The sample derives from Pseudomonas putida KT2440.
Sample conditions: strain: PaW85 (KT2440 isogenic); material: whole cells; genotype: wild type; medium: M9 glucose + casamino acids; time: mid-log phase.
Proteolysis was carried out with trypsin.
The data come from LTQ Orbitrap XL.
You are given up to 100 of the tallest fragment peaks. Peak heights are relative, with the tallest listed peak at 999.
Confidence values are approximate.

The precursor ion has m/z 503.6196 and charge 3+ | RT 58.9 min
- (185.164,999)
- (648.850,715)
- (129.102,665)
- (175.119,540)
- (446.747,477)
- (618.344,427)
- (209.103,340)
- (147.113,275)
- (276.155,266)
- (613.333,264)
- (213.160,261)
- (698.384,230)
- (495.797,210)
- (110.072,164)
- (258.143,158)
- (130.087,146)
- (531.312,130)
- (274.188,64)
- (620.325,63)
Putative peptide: IVAHDKNLSAAIEK 0.99
Mods: none | Formula: C66H113N19O21 | Calculated monoisotopic mass: 1507.8358 Da | Share of listed intensity explained: 79% | From protein: Ribosome-recycling factor (frr, Q88MH7) | Position in protein: 67-80 | Organism: Pseudomonas putida | Neutral mass: 1507.837 Da
Peak identities: 110.07 (imm H), 129.10 (y1-H2O), 130.09 (y1-NH3), 147.11 (y1), 185.16 (a2), 209.10 (int(AH)), 213.16 (b2), 258.14 (y2-H2O), 276.16 (y2), 531.31 (y5), 613.33 (y11^2+), 618.34 (y6), 648.85 (y12^2+), 698.38 (y13^2+)